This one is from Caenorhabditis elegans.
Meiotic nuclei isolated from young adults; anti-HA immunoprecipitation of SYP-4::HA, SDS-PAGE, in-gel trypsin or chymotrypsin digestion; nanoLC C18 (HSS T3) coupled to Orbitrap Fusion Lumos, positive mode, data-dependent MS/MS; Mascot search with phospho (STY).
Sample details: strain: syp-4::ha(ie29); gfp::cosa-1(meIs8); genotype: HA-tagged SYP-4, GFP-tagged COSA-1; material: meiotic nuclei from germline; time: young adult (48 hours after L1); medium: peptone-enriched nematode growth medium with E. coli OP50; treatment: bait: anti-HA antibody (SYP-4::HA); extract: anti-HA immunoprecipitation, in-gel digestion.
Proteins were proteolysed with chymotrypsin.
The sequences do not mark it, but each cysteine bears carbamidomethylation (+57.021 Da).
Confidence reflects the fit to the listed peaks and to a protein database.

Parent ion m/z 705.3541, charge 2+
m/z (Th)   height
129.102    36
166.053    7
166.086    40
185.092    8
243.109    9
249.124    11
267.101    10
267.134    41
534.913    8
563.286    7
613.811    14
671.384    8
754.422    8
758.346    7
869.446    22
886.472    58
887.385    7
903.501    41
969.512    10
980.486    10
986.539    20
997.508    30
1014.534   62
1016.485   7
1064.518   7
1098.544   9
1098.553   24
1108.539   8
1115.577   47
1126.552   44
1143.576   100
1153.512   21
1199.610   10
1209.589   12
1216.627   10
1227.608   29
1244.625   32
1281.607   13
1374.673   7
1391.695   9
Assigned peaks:
mz,ion
166.09,y1
243.11,int NQ
249.12,y2-H2O
267.13,y2
563.29,b9-H2O²⁺
613.81,b10-H2O²⁺
671.38,b5
754.42,b6-H2O
869.45,b7-NH3
886.47,b7
986.54,a8
997.51,b8-NH3
1014.53,b8
1115.58,a9
1126.55,b9-NH3
1143.58,b9
1153.51,y9
1216.63,a10
1227.61,b10-NH3
1244.63,b10
1281.61,y10
Leading candidate: KKERETNQETF
P(correct): 99%
Calculated mass: 1408.6947 Da
Species: Caenorhabditis elegans
Neutral mass: 1408.694 Da
Stretches of unproven order: E3-E5, T6-N7